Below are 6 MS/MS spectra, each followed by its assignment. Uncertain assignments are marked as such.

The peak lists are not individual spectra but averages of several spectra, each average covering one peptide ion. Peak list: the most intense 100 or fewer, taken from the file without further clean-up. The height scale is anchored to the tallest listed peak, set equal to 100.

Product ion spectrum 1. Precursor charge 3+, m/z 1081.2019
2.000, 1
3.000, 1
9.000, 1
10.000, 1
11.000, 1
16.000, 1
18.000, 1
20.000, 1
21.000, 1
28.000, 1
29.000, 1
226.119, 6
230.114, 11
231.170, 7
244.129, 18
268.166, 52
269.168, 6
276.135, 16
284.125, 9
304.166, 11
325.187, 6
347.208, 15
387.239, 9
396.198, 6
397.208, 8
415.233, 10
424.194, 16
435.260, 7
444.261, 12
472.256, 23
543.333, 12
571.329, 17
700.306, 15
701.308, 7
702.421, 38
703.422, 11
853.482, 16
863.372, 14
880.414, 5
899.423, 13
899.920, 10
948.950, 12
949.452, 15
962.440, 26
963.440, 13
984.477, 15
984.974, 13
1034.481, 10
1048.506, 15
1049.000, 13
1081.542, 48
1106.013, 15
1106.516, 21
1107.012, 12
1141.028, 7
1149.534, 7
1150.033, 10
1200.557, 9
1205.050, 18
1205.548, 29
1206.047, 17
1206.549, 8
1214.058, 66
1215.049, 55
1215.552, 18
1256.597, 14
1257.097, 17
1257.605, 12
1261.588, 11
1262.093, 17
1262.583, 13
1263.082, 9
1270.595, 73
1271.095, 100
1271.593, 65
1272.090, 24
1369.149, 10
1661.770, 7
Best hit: GGTAHFEYVAGGASNGLAHVAQDSEIPVAFGVL
Confidence: high, 90%
Theoretical neutral mass: 3240.5840 Da
Organism: Escherichia coli
Order not fixed by the main ion series: G1-H5, F6-E7, A10-H19, P27-A29, F30-G31, V32-L33
Peak annotations: 230.11 = int GTA | 231.17 = y2 | 268.17 = int PVA | 269.17 = int PVA isotope | 276.14 = int AFG | 304.17 = int FGV | 396.20 = a5 | 415.23 = int PVAF | 424.19 = b5 | 435.26 = y4 | 472.26 = int PVAFG | 571.33 = int PVAFGV | 700.31 = b7 | 701.31 = b7 isotope | 702.42 = y7 | 703.42 = y7 isotope | 863.37 = b8 | 899.42 = b19²⁺ | 899.92 = b19²⁺ isotope | 948.95 = b20²⁺ | 949.45 = b20²⁺ isotope | 962.44 = b9 | 963.44 = b9 isotope | 984.48 = b21²⁺ | 984.97 = b21²⁺ isotope | 1048.51 = b22²⁺ | 1049.00 = b22²⁺ isotope | 1106.01 = b23²⁺ | 1106.52 = b23²⁺ isotope | 1107.01 = b23²⁺ 2nd isotope | 1141.03 = b24-NH3²⁺ | 1149.53 = b24²⁺ | 1150.03 = b24²⁺ isotope | 1200.56 = b13-H2O | 1205.05 = b25-H2O²⁺ | 1205.55 = b25-H2O²⁺ isotope | 1206.05 = b25-H2O²⁺ 2nd isotope | 1206.55 = b25-H2O²⁺ 3rd isotope | 1214.06 = b25²⁺ | 1261.59 = b26-H2O²⁺ | 1262.09 = b26-H2O²⁺ isotope | 1262.58 = b26-H2O²⁺ 2nd isotope | 1263.08 = b26-H2O²⁺ 3rd isotope | 1270.60 = b26²⁺ | 1271.10 = b26²⁺ isotope | 1271.59 = b26²⁺ 2nd isotope | 1272.09 = b26²⁺ 3rd isotope

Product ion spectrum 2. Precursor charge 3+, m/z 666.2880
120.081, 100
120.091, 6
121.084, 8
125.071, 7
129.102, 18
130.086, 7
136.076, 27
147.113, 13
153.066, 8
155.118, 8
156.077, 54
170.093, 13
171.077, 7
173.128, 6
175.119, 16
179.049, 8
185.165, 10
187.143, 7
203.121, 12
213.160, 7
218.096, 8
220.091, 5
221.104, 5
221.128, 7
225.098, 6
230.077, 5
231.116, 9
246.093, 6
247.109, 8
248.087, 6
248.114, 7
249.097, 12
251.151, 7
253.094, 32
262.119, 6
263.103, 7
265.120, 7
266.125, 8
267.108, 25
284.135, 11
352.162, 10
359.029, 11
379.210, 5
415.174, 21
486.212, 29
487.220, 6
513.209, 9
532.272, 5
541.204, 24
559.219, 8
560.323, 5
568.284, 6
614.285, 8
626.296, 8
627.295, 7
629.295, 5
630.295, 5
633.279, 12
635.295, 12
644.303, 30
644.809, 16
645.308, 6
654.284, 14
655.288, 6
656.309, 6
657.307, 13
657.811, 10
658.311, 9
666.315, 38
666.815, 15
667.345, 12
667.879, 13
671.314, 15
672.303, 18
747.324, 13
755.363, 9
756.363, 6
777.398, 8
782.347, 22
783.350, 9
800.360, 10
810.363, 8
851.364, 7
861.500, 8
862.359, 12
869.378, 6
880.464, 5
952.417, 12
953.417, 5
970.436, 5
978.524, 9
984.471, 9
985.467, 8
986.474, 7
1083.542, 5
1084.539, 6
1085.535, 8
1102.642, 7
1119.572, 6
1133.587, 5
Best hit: EYEHLQSTFDNFAMQH
Confidence: very high, 99%
Theoretical neutral mass: 1995.8421 Da
Organism: Escherichia coli
Order not fixed by the main ion series: E1-H4, S7-F9
Peak annotations: 120.08 = imm F | 121.08 = imm F isotope | 136.08 = imm Y | 156.08 = y1 | 230.08 = int DN | 251.15 = int HL | 262.12 = int NF | 263.10 = int FD | 265.12 = a2 | 266.13 = y2-H2O | 267.11 = y2-NH3 | 284.14 = y2 | 379.21 = int HLQ | 415.17 = y3 | 486.21 = y4 | 487.22 = y4 isotope | 541.20 = b4-H2O | 559.22 = b4 | 633.28 = y5 | 644.30 = a5 | 645.31 = a5 isotope | 654.28 = b5-H2O | 655.29 = b5-H2O isotope | 672.30 = b5 | 747.32 = y6 | 782.35 = b6-H2O | 783.35 = b6-H2O isotope | 800.36 = b6 | 862.36 = y7 | 869.38 = b7-H2O | 970.44 = b8-H2O

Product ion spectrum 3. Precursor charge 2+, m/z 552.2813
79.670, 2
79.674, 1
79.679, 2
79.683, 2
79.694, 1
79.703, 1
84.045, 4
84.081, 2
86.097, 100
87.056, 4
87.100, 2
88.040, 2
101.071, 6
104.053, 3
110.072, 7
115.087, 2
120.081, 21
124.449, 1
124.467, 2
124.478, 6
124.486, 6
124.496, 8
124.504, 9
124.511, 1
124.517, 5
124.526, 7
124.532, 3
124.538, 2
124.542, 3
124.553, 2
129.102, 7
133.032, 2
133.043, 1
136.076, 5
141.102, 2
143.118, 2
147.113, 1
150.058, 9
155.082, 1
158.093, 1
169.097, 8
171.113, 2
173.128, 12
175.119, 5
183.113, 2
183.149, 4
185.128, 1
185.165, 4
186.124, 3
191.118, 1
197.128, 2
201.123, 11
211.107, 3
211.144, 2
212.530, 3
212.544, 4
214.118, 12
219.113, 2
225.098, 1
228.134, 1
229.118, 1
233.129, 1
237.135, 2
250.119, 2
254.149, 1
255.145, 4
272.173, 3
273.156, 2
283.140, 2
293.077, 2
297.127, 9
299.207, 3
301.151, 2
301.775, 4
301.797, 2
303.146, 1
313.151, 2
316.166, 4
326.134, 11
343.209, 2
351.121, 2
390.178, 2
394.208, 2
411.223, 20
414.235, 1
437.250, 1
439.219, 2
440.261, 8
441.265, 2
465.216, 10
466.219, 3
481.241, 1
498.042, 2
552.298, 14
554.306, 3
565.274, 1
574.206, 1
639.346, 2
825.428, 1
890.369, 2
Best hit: GGVISPQPAFM
Confidence: very high, 99%
Theoretical neutral mass: 1102.5481 Da
Organism: Escherichia coli
Order not fixed by the main ion series: G1-V3, I4-S5, P6-Q7, P8-A9
Peak annotations: 84.05 = imm Q-NH3 | 86.10 = imm L/I | 87.06 = a2 | 87.10 = imm L/I isotope | 101.07 = imm Q | 104.05 = imm M | 120.08 = imm F | 150.06 = y1 | 186.12 = a3 | 214.12 = b3 | 297.13 = y2 | 313.15 = int SPQ | 316.17 = int PAF | 394.21 = int PQPA | 414.24 = b5 | 465.22 = y4 | 466.22 = y4 isotope | 639.35 = b7

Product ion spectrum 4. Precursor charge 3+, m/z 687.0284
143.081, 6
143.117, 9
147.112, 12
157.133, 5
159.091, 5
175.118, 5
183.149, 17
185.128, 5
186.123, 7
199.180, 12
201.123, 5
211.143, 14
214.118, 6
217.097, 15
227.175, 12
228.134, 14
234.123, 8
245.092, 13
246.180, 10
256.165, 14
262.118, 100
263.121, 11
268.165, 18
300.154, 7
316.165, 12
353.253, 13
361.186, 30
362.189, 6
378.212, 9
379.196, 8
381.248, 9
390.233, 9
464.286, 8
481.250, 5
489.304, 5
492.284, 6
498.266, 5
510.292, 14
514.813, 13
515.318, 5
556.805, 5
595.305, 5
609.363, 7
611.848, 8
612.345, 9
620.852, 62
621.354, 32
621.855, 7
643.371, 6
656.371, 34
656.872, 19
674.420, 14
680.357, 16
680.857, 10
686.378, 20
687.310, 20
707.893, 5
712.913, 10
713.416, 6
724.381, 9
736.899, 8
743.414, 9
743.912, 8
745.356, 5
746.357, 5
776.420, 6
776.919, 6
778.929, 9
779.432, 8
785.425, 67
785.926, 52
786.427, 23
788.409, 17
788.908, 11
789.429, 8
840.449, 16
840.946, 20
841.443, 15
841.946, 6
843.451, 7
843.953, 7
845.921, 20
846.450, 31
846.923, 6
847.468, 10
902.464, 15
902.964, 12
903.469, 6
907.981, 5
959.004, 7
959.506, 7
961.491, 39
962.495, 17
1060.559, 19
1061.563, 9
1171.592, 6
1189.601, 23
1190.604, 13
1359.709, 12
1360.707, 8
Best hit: FNVQ[Deamidated]PLGIEVN[Deamidated]GN[Deamidated]GKVSGVK
Confidence: moderate, 70%
Lower-ranked matches: FN[Deamidated]VQPLGIEVN[Deamidated]GN[Deamidated]GKVSGVK (very low, 25%)
The fragments leave the site open.
Organism: Escherichia coli
Peak annotations under the best match: 147.11 = y1 | 183.15 = int PL-CO | 186.12 = int GK | 211.14 = int PL | 214.12 = int NV | 234.12 = a2 | 245.09 = b2-NH3 | 246.18 = y2 | 262.12 = b2 | 263.12 = b2 isotope | 268.17 = int PLG | 300.15 = int GIE | 361.19 = b3 | 362.19 = b3 isotope | 381.25 = int PLGI | 390.23 = y4 | 481.25 = y10²⁺ | 489.30 = y5 | 510.29 = int PLGIE | 595.31 = y12²⁺ | 609.36 = int PLGIEV | 674.42 = y7 | 680.36 = y14²⁺ | 680.86 = y14²⁺ isotope | 736.90 = y15²⁺ | 776.42 = y16-H2O²⁺ | 776.92 = y16-H2O²⁺ isotope | 785.43 = y16²⁺ | 785.93 = y16²⁺ isotope | 786.43 = y16²⁺ 2nd isotope | 840.95 = y17-H2O²⁺ | 841.44 = y17-H2O²⁺ isotope | 841.95 = y17-H2O²⁺ 2nd isotope | 961.49 = y10 | 962.50 = y10 isotope | 1060.56 = y11 | 1061.56 = y11 isotope | 1171.59 = y12-H2O | 1189.60 = y12 | 1190.60 = y12 isotope | 1359.71 = y14 | 1360.71 = y14 isotope

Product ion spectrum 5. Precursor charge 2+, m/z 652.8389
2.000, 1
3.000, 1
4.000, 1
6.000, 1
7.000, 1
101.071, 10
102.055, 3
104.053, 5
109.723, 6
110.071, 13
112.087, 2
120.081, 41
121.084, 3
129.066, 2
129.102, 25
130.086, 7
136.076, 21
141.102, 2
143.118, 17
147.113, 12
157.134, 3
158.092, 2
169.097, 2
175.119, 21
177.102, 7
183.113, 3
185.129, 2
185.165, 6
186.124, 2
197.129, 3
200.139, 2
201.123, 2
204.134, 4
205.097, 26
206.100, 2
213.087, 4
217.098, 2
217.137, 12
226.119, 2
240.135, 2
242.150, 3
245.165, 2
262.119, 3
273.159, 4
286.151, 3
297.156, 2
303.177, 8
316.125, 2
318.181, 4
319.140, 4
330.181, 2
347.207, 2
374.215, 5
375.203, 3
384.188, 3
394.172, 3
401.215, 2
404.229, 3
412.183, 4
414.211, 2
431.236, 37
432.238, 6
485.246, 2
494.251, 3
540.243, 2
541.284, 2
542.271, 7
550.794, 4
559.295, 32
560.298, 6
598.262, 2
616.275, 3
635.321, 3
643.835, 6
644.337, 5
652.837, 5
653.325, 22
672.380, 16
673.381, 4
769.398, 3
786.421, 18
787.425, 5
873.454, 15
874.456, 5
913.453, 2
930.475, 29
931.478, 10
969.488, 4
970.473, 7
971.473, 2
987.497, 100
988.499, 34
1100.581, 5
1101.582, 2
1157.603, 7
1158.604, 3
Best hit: FGIGGSNLQGAQR
Confidence: very high, 99%
Theoretical neutral mass: 1303.6633 Da
Organism: Escherichia coli
Order not fixed by the main ion series: none
Peak annotations: 101.07 = imm Q | 112.09 = imm R-NH3 | 120.08 = imm F | 121.08 = imm F isotope | 129.07 = int GA | 158.09 = y1-NH3 | 175.12 = y1 | 177.10 = a2 | 205.10 = b2 | 206.10 = b2 isotope | 242.15 = int LQ | 286.15 = y2-NH3 | 303.18 = y2 | 316.13 = int GGSN | 318.18 = b3 | 347.21 = a4 | 374.22 = y3 | 375.20 = b4 | 414.21 = b5-H2O | 431.24 = y4 | 432.24 = y4 isotope | 485.25 = y10-H2O²⁺ | 494.25 = y10²⁺ | 542.27 = y5-NH3 | 550.79 = y11²⁺ | 559.30 = y5 | 560.30 = y5 isotope | 616.28 = b7-NH3 | 643.84 = precursor-H2O²⁺ | 644.34 = precursor-H2O²⁺ isotope | 652.84 = precursor²⁺ | 672.38 = y6 | 673.38 = y6 isotope | 769.40 = y7-NH3 | 786.42 = y7 | 787.43 = y7 isotope | 873.45 = y8 | 874.46 = y8 isotope | 913.45 = b10-H2O | 930.48 = y9 | 931.48 = y9 isotope | 969.49 = y10-H2O | 970.47 = y10-NH3 | 971.47 = y10-NH3 isotope | 987.50 = y10 | 988.50 = y10 isotope | 1100.58 = y11 | 1101.58 = y11 isotope | 1157.60 = y12 | 1158.60 = y12 isotope

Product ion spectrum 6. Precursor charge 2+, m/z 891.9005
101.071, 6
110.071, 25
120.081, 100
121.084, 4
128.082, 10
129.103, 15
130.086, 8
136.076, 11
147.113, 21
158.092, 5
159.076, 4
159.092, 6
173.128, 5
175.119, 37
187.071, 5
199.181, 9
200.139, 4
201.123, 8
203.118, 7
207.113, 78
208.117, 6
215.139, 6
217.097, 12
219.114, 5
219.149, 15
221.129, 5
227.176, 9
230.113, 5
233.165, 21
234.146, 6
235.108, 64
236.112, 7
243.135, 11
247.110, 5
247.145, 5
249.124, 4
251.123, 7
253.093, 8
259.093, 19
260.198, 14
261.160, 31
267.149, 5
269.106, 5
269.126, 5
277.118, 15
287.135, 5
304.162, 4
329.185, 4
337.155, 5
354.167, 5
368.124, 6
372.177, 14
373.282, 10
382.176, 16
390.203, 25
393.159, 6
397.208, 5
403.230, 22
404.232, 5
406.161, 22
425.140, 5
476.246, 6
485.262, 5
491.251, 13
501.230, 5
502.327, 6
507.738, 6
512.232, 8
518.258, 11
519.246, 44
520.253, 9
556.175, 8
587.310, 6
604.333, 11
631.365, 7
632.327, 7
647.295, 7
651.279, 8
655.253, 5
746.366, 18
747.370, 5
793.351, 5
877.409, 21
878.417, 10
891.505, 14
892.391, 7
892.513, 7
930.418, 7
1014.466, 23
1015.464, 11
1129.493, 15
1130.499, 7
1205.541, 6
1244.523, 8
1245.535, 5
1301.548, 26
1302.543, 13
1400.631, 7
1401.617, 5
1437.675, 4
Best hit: FMN[Deamidated]LAFQHMADTAER
Confidence: high, 85%
Lower-ranked matches: FSATFDDQM[Oxidation]LVDYSK (very low, 10%)
More than one sequence is compatible with the scan.
Theoretical neutral mass: 1781.7865 Da
Organism: Escherichia coli
Order not fixed by the main ion series: F1-A5, F6-Q7, M9-D11, T12-A13
Peak annotations under the best match: 101.07 = imm Q | 110.07 = imm H | 120.08 = imm F | 121.08 = imm F isotope | 158.09 = y1-NH3 | 175.12 = y1 | 251.12 = a2 | 287.14 = y2-NH3 | 304.16 = y2 | 476.25 = y4 | 793.35 = y7 | 930.42 = y8 | 1205.54 = y10

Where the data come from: The sample under study is from Escherichia coli. Precursor fragmentation: HCD.